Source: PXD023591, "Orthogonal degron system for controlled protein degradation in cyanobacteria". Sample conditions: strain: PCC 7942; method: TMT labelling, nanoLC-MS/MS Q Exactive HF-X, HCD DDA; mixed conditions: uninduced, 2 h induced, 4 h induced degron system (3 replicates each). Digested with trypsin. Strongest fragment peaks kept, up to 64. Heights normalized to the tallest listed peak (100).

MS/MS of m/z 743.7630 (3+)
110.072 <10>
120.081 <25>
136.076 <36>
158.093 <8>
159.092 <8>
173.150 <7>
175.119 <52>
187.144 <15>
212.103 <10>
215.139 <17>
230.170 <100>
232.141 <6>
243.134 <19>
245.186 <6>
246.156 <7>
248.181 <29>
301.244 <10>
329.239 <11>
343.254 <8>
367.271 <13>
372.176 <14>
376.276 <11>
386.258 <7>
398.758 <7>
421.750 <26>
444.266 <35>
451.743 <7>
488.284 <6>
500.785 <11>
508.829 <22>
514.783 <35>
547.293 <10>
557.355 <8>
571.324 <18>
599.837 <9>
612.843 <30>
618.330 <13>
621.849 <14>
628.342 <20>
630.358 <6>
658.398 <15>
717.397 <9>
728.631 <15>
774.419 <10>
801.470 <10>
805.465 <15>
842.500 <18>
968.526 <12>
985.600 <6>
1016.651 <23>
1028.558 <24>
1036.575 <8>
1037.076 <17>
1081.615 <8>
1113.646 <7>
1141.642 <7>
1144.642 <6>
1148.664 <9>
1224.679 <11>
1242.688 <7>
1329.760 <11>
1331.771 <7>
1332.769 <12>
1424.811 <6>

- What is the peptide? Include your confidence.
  {"(tmt)-VDITFYLYK(tmt)PNIER": "confident, 99%"}

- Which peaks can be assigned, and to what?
  120.081,F immonium
136.076,Y immonium
158.093,y(1)-NH3
175.119,y(1)
230.170,tag ion
301.244,a(1)
329.239,b(1)
444.266,b(2)
557.355,b(3)
628.342,y(5)
658.398,b(4)
801.470,b(9)^2+
805.465,b(5)
968.526,b(6)
985.600,y(6)
1081.615,b(7)
1148.664,y(7)
1424.811,y(9)

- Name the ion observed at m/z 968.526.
  Assignment for m/z 968.526: b(6), i.e. the first 6 residues (VDITFY), charge 1+.

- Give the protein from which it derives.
  ATPase (Synpcc7942_0181, Q31RV6), residues 89 to 102.